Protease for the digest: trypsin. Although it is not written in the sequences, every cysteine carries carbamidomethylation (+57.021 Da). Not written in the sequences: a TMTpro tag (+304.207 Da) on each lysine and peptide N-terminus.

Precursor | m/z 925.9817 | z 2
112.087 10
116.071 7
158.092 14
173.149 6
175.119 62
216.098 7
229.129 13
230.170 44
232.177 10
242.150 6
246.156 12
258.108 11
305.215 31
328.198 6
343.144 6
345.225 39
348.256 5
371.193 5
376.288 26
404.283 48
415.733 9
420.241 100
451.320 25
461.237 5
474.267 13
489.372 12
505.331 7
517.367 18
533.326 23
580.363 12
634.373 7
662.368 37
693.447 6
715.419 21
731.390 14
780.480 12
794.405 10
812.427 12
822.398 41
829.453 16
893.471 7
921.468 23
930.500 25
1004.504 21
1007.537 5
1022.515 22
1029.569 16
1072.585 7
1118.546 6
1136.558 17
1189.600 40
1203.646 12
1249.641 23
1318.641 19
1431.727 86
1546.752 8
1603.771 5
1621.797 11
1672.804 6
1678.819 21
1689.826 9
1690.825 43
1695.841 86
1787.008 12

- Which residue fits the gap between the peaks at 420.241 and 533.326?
  Observed 113.085, residue mass 113.084, matched to leucine or isoleucine (L/I).

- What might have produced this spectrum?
  1) DLECVTNLQEVAR	99%

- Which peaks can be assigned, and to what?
  y1 +R 175.119 | y2 +A 246.156 | y3 +V 345.225 | y4 +E 474.267 | y7 +NLQ 829.453 | y8 +T 930.500 | y9 +V 1029.569 | y10 +C 1189.600 | y11 +E 1318.641 | y12 +L 1431.727 | b1 +D 420.241 | b2 +L 533.326 | b3 +E 662.368 | b4 +C 822.398 | b5 +V 921.468 | b6 +T 1022.515 | b7 +N 1136.558 | b8 +L 1249.641 | y1-NH3 158.092 | y2-NH3 229.129 | y3-NH3 328.198 | y7-NH3 812.427 | b6-H2O 1004.504 | b7-H2O 1118.546 | a2 505.331 | a3 634.373 | a4 794.405 | a5 893.471 | internal TN 216.098 | internal LQ 242.150 | internal QE 258.108 | internal LQE 371.193 | immonium R-NH3 112.087 | cleaved tag 305.215

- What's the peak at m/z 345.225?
  At m/z 345.225 the ion is y3, which denotes the last 3 residues (VAR), charge 1+.

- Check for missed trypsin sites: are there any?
  No missed sites.

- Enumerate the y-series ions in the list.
  y1, y2, y3, y4, y7, y8, y9, y10, y11 and y12.

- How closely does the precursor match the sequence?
  The deviation from the calculated m/z of 925.9837 is -2.2 ppm.